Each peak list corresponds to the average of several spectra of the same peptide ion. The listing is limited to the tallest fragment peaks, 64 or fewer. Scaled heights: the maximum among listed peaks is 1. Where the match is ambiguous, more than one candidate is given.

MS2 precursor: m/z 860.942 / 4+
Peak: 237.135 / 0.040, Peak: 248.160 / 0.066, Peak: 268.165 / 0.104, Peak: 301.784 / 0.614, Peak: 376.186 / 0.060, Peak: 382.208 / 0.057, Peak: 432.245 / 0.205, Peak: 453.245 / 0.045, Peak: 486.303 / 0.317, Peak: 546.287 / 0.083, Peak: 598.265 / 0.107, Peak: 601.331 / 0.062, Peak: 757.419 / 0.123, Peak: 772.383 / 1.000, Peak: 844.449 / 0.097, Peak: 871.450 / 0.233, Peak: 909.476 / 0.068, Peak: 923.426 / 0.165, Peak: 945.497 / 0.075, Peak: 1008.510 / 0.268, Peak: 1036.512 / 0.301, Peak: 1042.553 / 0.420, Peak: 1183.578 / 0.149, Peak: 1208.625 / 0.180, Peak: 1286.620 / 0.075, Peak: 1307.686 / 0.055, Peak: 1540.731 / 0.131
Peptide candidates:
- PLGNATQVQHLSDLLNMSDVVSLHVPENPSTK (90%)
PTMs: none
Theoretical neutral mass: 3439.7406 Da
Backbone bonds with an ion: 12 of 31
Source protein: D-3-phosphoglycerate dehydrogenase (serA, P0A9T0)
Residues: 187-218
Species: Escherichia coli
Residues the ladder does not order: P1-G3, T6-Q9, H10-V20, S22-L23, P26-E27, P29-S30, T31-K32
Ions assigned:
* 237.135 = int HV
* 248.160 = y2
* 268.165 = b3
* 382.208 = b4
* 432.245 = y4
* 453.245 = b5
* 546.287 = y5
* 772.383 = y7
* 871.450 = y8
* 909.476 = b9
* 1008.510 = y9
* 1208.625 = y11
* 1307.686 = y12

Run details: The analysed material came from Escherichia coli. Fragmentation | HCD.